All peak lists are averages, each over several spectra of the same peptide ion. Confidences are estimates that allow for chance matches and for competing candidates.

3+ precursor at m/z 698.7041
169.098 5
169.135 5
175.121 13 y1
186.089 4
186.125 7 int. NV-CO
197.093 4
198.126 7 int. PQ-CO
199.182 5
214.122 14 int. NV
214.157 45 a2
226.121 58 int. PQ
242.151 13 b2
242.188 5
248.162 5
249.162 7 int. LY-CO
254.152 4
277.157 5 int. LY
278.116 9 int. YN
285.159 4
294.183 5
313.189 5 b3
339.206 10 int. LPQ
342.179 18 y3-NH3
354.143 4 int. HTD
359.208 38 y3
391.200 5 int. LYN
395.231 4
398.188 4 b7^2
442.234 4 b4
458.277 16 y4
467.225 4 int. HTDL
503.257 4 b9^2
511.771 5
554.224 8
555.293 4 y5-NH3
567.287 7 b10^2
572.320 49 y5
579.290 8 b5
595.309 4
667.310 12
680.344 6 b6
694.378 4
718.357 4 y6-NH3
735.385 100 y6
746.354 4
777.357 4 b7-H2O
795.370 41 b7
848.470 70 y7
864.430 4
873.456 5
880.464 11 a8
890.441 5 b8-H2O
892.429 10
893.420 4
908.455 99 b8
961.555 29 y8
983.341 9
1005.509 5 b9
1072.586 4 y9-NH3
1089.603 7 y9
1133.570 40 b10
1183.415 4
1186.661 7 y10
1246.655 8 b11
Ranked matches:
* (cam)-AIAEHTDLPQILYNVPSR (high, 99%)
Modified residues: carbamidomethylation on the N-terminus
Molecular formula: C93H148N26O29
Calculated mass: 2093.0906 Da
Intensity explained: 87%
Backbone bonds with an ion: 15 of 17
Species: Escherichia coli

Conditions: The origin of the sample is Escherichia coli. The data were collected using HCD fragmentation.